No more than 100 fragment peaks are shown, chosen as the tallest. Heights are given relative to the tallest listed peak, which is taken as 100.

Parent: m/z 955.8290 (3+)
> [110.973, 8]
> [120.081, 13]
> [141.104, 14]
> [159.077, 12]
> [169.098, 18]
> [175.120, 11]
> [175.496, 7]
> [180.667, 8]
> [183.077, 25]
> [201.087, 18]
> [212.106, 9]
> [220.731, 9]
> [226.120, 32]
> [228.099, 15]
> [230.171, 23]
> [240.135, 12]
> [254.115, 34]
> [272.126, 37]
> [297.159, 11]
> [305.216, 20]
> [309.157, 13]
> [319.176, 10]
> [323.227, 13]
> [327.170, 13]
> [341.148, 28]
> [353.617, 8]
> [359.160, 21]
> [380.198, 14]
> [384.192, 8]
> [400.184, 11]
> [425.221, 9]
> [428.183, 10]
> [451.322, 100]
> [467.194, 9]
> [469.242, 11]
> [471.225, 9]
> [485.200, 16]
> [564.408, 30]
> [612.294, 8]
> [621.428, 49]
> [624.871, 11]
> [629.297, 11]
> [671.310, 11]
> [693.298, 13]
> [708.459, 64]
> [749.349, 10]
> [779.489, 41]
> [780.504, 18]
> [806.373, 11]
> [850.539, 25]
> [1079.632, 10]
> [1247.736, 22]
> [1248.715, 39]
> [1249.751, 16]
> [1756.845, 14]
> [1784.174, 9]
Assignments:
ion	m/z
y1 +K[TMTpro]	451.322
y2 +I	564.408
y3 +G	621.428
y4 +S	708.459
y5 +A	779.489
y6 +A	850.539
y9 +GTA	1079.632
y11 +PA	1247.736
b2 +[Acetyl]-AS	201.087
b3 +A	272.126
b4 +S	359.160
b8	671.310
b2-H2O	183.077
b3-H2O	254.115
b4-H2O	341.148
b5-H2O	428.183
b6-H2O	485.200
internal PA-CO	141.104
internal SA	159.077
internal PA	169.098
internal GPA	226.120
internal PAA	240.135
internal GPAA	297.159
internal PAGT	327.170
internal PAGTAA	469.242
immonium F	120.081
whole tag	305.216
Rank 1: [Acetyl]-ASASSGPAAAGFSSLDAGAPAGTAAASGIK[TMTpro] (good, 90%)
Calculated mass: 2864.4477 Da; Explained intensity: 66%; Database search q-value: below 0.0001; Protein: Phosphatidylinositol 4-phosphate 5-kinase type-1 alpha (Pip5k1a, P70182); Position in protein: 2-31; Taxon: Mus musculus; Precursor neutral mass: 2864.465 Da

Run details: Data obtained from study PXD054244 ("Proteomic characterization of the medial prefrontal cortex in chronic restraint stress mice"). The sample was sourced from Mus musculus. The sample was digested using trypsin. Acquisition instrument: Orbitrap Fusion Lumos.